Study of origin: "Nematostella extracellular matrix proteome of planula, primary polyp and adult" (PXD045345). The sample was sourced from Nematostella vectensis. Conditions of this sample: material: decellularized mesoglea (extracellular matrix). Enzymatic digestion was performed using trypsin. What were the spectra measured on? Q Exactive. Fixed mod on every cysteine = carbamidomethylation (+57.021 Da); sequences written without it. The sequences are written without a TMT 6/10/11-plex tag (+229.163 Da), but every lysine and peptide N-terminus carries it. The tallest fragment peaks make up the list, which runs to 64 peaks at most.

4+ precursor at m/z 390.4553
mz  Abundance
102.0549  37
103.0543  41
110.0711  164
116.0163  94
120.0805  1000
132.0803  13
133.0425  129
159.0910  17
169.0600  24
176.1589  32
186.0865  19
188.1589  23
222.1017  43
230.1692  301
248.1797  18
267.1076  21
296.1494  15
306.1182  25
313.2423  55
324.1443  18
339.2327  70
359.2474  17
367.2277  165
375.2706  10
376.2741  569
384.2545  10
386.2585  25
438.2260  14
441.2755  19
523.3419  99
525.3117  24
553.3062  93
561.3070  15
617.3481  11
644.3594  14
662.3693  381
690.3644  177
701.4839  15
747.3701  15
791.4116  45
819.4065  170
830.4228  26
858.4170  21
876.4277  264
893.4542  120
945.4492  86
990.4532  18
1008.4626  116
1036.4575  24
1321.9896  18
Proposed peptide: HWHEGCFK, confident, 99%
Mods: only the fixed ones | Chemical formula: C66[13C]8H105N17[15N]2O16S | Monoisotopic mass: 1557.7916 Da | Matched intensity: 83% | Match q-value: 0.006 | Measured neutral mass: 1557.792 Da
Assigned peaks: 102.0549: Imm-E, 110.0711: Imm-H, 120.0805: Imm-F, 133.0425: Imm-C(cam), 159.0910: Imm-W, 230.1692: whole tag, 267.1076: int(HE), 296.1494: int(WH-CO), 324.1443: int(WH), 339.2327: a1, 359.2474: y1-NH3, 367.2277: b1, 376.2741: y1, 523.3419: y2, 525.3117: a2, 553.3062: b2, 662.3693: a3, 690.3644: b3, 791.4116: a4, 819.4065: b4, 858.4170: b5-H2O, 876.4277: b5, 1008.4626: a6, 1036.4575: b6